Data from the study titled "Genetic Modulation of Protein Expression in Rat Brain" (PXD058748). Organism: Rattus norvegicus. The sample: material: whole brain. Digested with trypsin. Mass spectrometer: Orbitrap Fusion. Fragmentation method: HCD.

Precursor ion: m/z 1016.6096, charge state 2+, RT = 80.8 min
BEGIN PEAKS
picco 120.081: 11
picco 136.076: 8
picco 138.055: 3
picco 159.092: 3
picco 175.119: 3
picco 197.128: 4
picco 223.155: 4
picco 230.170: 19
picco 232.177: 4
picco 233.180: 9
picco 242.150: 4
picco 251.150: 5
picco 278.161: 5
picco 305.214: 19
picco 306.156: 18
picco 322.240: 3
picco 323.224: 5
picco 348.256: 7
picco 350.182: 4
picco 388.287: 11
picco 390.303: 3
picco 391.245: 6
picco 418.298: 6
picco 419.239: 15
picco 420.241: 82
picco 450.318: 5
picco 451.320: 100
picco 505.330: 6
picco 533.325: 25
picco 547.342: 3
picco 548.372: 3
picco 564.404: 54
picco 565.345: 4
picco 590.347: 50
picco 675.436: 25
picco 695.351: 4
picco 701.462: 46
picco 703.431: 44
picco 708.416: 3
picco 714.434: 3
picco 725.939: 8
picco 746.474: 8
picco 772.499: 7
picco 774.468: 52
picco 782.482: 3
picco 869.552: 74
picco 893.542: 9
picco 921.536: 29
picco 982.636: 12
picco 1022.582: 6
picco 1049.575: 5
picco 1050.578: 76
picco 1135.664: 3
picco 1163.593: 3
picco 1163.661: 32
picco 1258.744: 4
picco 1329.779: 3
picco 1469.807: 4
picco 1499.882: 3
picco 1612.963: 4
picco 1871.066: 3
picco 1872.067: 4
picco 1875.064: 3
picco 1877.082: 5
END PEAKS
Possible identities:
- (+304.21)-DLGLAFEIPAHIK(+304.21) - secure, 99%
PTMs: a TMTpro tag on the N-terminus and a TMTpro tag on K13
Explained intensity: 84%
Cleavages seen: 12 of 12
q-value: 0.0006
Source protein: ATP-dependent RNA helicase DDX1 (Ddx1, Q641Y8)
Protein positions: 211-223
Organism: Rattus norvegicus
Measured neutral mass: 2031.205 Da
Residues whose order the peaks leave open: none
Assignments: 120.081 = imm. F | 223.155 = internal HI-CO | 242.150 = internal GLA | 251.150 = internal HI | 305.214 = tag ion | 306.156 = internal PAH | 419.239 = internal IPAH | 420.241 = b1 | 451.320 = y1 | 505.330 = a2 | 533.325 = b2 | 547.342 = y7-H2O++ | 564.404 = y2 | 590.347 = b3 | 675.436 = a4 | 701.462 = y3 | 703.431 = b4 | 746.474 = a5 | 772.499 = y4 | 774.468 = b5 | 869.552 = y5 | 893.542 = a6 | 921.536 = b6 | 982.636 = y6 | 1022.582 = a7 | 1050.578 = b7 | 1135.664 = a8 | 1163.661 = b8 | 1258.744 = y8 | 1329.779 = y9 | 1499.882 = y11 | 1612.963 = y12